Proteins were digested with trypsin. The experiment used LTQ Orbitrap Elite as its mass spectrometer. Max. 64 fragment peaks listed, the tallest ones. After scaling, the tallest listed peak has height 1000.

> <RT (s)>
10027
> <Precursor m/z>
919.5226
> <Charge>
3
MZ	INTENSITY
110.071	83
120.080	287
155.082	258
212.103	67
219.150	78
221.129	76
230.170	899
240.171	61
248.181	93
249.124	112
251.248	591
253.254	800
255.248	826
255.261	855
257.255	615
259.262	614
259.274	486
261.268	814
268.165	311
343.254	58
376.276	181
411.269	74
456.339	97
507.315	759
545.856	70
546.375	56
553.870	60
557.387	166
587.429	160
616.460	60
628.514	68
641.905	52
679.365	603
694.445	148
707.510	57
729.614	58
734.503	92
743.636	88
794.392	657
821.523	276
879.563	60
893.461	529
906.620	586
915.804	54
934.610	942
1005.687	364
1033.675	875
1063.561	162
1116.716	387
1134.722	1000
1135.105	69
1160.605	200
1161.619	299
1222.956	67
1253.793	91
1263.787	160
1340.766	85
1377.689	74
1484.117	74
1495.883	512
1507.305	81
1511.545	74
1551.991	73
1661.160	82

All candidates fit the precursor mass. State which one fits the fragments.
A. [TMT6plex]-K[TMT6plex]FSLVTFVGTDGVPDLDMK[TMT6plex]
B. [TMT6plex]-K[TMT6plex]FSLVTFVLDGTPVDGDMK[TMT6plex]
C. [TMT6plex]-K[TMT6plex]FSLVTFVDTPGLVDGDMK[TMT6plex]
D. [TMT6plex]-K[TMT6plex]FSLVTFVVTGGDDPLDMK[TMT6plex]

C ([TMT6plex]-K[TMT6plex]FSLVTFVDTPGLVDGDMK[TMT6plex]).

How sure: confident, 99%
Peak labels:
1134.72  b6
934.61  b4
230.17  whole tag
1033.68  b5
507.32  y2
794.39  y5
679.37  y4
906.62  a4
893.46  y6
1495.88  b9
1116.72  b6-H2O
1005.69  a5
268.17  internal-PGL
120.08  imm(F)
821.52  b3
155.08  internal-PG
1160.61  y9
376.28  y1
1063.56  y8
587.43  b1
1263.79  b7-H2O
249.12  internal-TF
734.50  b2
221.13  internal-TF-CO
411.27  b3^2